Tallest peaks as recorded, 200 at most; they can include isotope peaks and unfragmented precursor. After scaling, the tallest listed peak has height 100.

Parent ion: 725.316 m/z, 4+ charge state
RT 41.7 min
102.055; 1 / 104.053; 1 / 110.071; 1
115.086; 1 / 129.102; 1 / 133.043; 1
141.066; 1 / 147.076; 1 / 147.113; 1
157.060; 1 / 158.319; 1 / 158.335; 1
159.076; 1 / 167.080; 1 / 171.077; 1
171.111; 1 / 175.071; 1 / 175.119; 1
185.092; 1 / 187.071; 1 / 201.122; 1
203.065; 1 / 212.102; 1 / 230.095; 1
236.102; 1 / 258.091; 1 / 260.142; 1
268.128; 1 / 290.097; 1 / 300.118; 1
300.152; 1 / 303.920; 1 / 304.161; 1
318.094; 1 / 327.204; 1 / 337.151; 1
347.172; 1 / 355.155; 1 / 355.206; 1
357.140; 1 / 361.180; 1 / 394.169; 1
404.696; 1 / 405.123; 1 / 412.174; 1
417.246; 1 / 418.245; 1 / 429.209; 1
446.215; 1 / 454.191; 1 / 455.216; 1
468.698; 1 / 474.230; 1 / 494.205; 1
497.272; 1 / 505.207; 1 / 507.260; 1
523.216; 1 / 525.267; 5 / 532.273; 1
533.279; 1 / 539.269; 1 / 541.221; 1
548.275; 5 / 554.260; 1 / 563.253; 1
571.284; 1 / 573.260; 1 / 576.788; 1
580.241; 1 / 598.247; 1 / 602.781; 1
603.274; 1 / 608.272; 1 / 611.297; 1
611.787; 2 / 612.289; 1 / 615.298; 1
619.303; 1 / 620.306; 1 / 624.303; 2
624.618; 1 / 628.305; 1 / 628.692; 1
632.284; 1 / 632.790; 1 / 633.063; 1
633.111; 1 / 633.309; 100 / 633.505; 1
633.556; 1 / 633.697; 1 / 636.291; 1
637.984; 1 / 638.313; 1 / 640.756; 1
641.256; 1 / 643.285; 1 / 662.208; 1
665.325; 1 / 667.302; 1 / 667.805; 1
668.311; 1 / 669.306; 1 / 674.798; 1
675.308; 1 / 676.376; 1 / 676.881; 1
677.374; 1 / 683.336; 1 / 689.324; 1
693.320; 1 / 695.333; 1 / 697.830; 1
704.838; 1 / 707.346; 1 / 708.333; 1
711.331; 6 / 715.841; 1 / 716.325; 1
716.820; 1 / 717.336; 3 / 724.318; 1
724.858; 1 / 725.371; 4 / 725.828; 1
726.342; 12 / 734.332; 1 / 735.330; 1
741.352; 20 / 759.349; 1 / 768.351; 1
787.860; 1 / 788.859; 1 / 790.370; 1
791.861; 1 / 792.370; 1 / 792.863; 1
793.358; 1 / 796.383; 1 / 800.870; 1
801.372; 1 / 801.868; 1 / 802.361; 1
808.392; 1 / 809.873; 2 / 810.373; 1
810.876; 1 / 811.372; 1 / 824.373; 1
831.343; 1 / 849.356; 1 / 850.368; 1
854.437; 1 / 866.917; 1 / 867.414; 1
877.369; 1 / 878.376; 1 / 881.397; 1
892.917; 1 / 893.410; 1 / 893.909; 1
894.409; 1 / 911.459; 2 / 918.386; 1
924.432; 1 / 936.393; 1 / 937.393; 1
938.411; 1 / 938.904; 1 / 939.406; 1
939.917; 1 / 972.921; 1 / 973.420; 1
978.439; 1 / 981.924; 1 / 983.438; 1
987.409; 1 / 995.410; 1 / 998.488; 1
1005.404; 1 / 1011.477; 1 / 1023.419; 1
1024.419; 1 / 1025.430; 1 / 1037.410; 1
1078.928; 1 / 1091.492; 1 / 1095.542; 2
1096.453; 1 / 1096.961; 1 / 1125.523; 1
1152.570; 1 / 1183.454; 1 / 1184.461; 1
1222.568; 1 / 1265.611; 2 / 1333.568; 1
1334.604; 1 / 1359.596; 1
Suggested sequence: MKSSSSVTTSEAHPSTPC(cam)SSDDSDLER (60%); or another sequence or form (40%)
Neutral mass: 2897.235 Da
Annotation:
175.119: y1
304.161: y2
417.246: y3
532.273: y4
619.303: y5
734.332: y6
849.356: y7
936.393: y8
468.698: y8^2
1023.419: y9
1183.454: y10
640.756: y11^2
995.410: y18^2
1096.453: y20^2
260.142: b2
347.172: b3
608.272: b6
808.392: b8
404.696: b8^2
455.216: b9^2
563.253: b11^2
667.302: b13^2
759.349: b15^2
809.873: b16^2
938.411: b18^2
981.924: b19^2
716.325: y6-H2O
831.343: y7-H2O
918.386: y8-H2O
1005.404: y9-H2O
1037.410: y19-NH3^2
689.324: b7-H2O
790.370: b8-H2O
446.215: b9-H2O^2
800.870: b16-H2O^2
972.921: b19-H2O^2
102.055: Imm-E
104.053: Imm-M
110.071: Imm-H
133.043: Imm-C(cam)
533.279: y4 iso1
620.306: y5 iso1
641.256: y11^2 iso1
667.805: b13^2 iso1
668.311: b13^2 iso2
735.330: y6 iso1
801.372: b16-H2O^2 iso1
801.868: b16-H2O^2 iso2
810.373: b16^2 iso1
810.876: b16^2 iso2
811.372: b16^2 iso3
937.393: y8 iso1
973.420: b19-H2O^2 iso1
1024.419: y9 iso1
1025.430: y9 iso2
1096.961: y20^2 iso1
1184.461: y10 iso1

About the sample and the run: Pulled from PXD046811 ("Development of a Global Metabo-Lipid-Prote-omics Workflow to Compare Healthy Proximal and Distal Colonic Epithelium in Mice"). Sample from Mus musculus. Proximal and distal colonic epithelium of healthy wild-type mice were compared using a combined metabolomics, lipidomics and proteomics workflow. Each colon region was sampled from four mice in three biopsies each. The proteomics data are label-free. Conditions of this sample: genotype: wild type; health: healthy. Peptides were produced with trypsin as the protease. The spectra come from Q Exactive HF-X, and fragmentation was by HCD.